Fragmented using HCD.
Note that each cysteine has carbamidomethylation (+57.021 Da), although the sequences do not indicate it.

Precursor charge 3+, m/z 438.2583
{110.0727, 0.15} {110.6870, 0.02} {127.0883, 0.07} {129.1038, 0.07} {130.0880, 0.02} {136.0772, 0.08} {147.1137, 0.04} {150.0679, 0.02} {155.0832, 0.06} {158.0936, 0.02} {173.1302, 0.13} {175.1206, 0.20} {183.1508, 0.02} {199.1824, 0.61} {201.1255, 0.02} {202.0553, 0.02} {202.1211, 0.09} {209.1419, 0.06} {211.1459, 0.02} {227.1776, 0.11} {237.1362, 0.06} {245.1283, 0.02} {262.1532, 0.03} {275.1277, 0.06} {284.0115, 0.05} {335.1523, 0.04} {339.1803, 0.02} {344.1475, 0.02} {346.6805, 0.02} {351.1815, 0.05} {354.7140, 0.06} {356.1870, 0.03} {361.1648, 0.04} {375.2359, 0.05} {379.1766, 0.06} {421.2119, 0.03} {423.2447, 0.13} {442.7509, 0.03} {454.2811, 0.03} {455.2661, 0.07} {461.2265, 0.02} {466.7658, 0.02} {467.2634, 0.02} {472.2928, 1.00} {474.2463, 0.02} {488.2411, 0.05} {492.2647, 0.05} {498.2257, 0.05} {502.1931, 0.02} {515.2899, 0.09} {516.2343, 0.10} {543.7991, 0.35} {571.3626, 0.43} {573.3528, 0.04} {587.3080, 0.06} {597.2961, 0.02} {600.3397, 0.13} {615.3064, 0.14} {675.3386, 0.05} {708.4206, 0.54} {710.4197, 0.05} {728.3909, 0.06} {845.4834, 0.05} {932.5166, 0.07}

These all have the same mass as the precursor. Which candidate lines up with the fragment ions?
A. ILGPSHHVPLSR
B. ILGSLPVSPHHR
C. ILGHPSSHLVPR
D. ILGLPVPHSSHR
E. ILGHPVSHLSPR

Final answer: A, ILGPSHHVPLSR. Matches among the b and y ions: 15 for A, 5 for B, 7 for C, 5 for D and 6 for E.

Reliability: secure
Assigned peaks:
* 472.2928 = y4+
* 199.1824 = a2+
* 708.4206 = y6+
* 571.3626 = y5+
* 543.7991 = y10++
* 175.1206 = y1+
* 110.0727 = imm(H)
* 423.2447 = y7++
* 600.3397 = y11++
* 173.1302 = internal LS-CO
* 227.1776 = b2+
* 515.2899 = y9++
* 932.5166 = y8+
* 455.2661 = y4-NH3+
* 127.0883 = internal GP-CO
* 354.7140 = y6++
* 379.1766 = internal GPSH
* 275.1277 = internal HH
* 209.1419 = internal HV-CO
* 155.0832 = internal GP
* 237.1362 = internal HV
* 845.4834 = y7+
* 375.2359 = y3+
* 262.1532 = y2+
* 454.2811 = y4-H2O+
* 245.1283 = y2-NH3+
* 201.1255 = internal LS
* 158.0936 = y1-NH3+
* 183.1508 = internal PL-CO
* 211.1459 = internal PL
* 466.7658 = y8++
* 461.2265 = internal SHHV